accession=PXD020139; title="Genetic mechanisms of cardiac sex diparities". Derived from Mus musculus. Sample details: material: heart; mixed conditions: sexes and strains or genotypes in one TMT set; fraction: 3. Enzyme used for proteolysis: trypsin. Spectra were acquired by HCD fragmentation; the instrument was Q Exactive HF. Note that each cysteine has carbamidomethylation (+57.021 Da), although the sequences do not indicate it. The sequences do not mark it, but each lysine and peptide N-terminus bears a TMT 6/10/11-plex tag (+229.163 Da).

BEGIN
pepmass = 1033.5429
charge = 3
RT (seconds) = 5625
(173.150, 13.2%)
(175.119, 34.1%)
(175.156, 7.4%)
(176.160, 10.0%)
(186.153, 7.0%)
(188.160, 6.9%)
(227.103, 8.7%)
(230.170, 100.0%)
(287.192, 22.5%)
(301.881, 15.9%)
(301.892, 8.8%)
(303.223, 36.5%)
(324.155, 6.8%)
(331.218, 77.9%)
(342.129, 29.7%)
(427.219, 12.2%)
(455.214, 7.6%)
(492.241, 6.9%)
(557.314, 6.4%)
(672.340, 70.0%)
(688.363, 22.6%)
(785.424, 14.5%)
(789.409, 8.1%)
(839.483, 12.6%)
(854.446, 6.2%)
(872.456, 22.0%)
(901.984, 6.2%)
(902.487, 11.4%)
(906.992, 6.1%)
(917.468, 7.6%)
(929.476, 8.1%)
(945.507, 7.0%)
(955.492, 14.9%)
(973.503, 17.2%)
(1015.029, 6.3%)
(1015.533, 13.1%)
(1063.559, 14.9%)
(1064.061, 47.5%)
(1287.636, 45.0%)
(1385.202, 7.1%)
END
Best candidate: TPEDISTPPEGTKPCLQTPVTSER
Estimated probability: 99%
Mods: only the fixed ones
Calculated mass: 3097.6007 Da
Backbone bonds with an ion: 14 of 23
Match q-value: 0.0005
Protein: Ankyrin-2 (Ank2, Q8C8R3)
Position in protein: 3739-3762
Taxon: Mus musculus
Measured neutral mass: 3097.607 Da
Order taken from the database: P2-E3, P9-E10, G11-K13, P14-L16, P19-V20, T21-E23
Annotation:
- 175.119: y1
- 492.241: y4
- 688.363: y6
- 789.409: y7
- 917.468: y8
- 1287.636: y11
- 901.984: y14 2+
- 1015.029: y16 2+
- 1063.559: y17 2+
- 331.218: b1
- 557.314: b3
- 672.340: b4
- 785.424: b5
- 872.456: b6
- 973.503: b7
- 854.446: b6-H2O
- 955.492: b7-H2O
- 303.223: a1
- 945.507: a7
- 227.103: PE internal
- 324.155: PPE internal
- 342.129: PED internal
- 455.214: PEDI internal
- 839.483: PPEGTK internal
- 230.170: cleaved tag
- 902.487: y14 2+ M+1
- 1015.533: y16 2+ M+1